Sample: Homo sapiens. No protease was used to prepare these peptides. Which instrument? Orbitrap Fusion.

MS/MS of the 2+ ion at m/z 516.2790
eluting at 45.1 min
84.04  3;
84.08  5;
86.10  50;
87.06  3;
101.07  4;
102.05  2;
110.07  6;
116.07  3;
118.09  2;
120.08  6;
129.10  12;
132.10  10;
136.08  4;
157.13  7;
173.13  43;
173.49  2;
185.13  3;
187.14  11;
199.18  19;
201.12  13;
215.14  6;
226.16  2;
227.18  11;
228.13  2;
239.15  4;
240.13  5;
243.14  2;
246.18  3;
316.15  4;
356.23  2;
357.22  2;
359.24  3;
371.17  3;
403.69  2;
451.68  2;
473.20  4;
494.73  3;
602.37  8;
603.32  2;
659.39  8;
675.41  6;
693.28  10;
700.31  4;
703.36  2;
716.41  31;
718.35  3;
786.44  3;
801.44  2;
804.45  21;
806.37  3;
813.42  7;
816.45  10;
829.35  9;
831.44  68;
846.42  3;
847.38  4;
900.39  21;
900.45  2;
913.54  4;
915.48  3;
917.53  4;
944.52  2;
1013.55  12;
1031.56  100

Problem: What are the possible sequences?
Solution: SLDGGSGVRAL
Confidence in the match: 0.99
Could also be: none found

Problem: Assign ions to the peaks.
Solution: 132.10 y1+ | 359.24 y3+ | 602.37 y6+ | 659.39 y7+ | 716.41 y8+ | 831.44 y9+ | 944.52 y10+ | 201.12 b2+ | 316.15 b3+ | 900.45 b10+ | 185.13 y2-H2O+ | 813.42 y9-H2O+ | 173.13 a2+ | 1031.56 precursor+ | 86.10 imm. L/I
Probably mixed in: LLETTVQKV, charge 2, m/z 515.81; its peaks: 118.09 y1+ | 227.18 b2+ | 246.18 y2+ | 675.41 y6+ | 804.45 y7+ | 913.54 b8+ | 917.53 y8+